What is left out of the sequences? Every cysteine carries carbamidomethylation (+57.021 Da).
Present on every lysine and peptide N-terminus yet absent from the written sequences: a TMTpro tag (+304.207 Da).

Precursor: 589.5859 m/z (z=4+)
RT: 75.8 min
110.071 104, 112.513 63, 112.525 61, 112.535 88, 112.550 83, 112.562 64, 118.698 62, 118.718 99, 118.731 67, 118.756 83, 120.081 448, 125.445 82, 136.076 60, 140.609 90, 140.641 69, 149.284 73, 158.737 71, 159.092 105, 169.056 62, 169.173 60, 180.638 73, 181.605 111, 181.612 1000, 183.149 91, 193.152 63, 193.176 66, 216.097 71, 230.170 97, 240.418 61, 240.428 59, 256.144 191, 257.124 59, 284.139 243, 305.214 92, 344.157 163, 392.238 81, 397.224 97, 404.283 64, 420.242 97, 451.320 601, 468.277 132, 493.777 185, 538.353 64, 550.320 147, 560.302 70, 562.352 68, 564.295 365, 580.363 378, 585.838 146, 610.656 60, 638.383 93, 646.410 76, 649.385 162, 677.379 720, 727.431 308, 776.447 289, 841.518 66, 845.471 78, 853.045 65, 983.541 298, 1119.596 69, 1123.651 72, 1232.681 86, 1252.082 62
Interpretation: DSGLVSQQLPWLFEK
P(correct): 99%
Not ruled out: n/a
Modifications: only the fixed ones
Theoretical neutral mass: 2354.3131 Da
Share of listed intensity explained: 45%
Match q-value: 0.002
Organism: Homo sapiens
Neutral mass: 2354.314 Da
Stretches of unproven order: S2-G3, S6-Q8, P10-L12
Peak annotations: 120.081 -> immonium F, 159.092 -> immonium W, 305.214 -> whole tag, 344.157 -> internal SQQ, 397.224 -> internal LPW, 420.242 -> b1, 451.320 -> y1, 562.352 -> y2-H2O, 564.295 -> b3, 580.363 -> y2, 649.385 -> a4, 677.379 -> b4, 727.431 -> y3, 776.447 -> b5, 845.471 -> b6-H2O, 1119.596 -> b8, 1123.651 -> y6, 1232.681 -> b9

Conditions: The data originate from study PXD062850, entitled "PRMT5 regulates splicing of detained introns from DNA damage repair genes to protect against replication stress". Derived from Homo sapiens. The sample: material: Merkel cell carcinoma cells. Digestion was done with trypsin. The mass spectrometer used was Orbitrap Eclipse, with HCD as the fragmentation method.